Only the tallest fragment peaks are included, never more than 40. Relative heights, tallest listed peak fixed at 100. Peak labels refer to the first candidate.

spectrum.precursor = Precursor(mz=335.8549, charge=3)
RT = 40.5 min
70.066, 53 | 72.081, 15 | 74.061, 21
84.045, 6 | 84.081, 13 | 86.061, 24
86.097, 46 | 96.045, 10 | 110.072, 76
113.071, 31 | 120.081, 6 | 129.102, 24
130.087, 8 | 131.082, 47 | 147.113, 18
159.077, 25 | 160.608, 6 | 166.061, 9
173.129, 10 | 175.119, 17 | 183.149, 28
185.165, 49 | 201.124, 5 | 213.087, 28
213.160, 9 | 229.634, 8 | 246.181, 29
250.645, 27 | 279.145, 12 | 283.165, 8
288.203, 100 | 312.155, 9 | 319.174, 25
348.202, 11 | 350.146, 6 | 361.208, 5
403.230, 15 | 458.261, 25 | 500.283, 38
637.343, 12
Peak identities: 175.119 = y1, 288.203 = y2, 403.230 = y3, 500.283 = y4, 250.645 = y4²⁺, 637.343 = y5, 319.174 = y5²⁺, 283.165 = y7³⁺, 159.077 = b2, 131.082 = a2, 213.087 = internal PD, 348.202 = internal PIH, 350.146 = internal HPD, 70.066 = P immonium, 74.061 = T immonium, 86.097 = L/I immonium, 110.072 = H immonium
Leading candidate: GTPIHPDIR [confident, 99%]
Modifications: none
Chemical formula: C44H72N14O13
Calculated mass: 1004.5403 Da
Explained intensity: 61%
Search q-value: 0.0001
Protein: Puromycin-sensitive aminopeptidase (pam-1, Q4TT88)
Position in protein: 762-770
Precursor neutral mass: 1004.543 Da

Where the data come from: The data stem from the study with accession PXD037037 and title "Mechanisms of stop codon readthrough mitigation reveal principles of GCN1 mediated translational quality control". The study covers Caenorhabditis elegans and Homo sapiens. Digestion of the proteins employed trypsin. The peptide ions were fragmented by HCD; the mass spectrometer was Q Exactive HF.